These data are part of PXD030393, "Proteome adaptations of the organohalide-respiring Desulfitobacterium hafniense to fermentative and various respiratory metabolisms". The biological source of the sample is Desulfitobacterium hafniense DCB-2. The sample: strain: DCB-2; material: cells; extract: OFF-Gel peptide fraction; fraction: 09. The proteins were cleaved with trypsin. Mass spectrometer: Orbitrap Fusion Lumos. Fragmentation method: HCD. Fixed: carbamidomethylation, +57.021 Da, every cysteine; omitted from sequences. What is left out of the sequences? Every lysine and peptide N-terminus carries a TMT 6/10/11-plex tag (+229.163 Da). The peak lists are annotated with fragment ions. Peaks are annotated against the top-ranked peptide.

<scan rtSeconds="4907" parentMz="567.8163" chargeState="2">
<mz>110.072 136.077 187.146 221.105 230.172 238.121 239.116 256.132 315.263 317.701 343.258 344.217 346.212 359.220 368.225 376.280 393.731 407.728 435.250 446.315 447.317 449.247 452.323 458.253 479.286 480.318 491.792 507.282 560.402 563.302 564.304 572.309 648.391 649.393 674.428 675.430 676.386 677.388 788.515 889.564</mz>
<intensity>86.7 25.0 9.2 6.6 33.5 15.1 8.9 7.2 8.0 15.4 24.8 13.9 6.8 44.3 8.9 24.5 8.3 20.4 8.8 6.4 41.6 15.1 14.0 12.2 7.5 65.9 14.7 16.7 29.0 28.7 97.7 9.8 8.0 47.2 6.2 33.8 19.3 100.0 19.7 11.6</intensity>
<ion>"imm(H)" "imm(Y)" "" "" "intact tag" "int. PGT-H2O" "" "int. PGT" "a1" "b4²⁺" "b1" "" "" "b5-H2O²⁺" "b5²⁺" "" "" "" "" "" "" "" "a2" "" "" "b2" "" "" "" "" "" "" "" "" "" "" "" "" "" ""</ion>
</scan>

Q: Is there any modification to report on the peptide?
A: None to report.

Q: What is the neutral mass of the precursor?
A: It comes to 1133.618 Da, via (m/z − 1.00728) × 2.

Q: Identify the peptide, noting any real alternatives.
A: LHPGTAYF (0.90)

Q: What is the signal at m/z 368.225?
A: m/z: 368.225 | Ion: b5²⁺ | Description: the first 5 residues (LHPGT), charge 2+

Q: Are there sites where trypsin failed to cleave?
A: No site was missed.

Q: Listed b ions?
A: b1, b2, b4 and b5.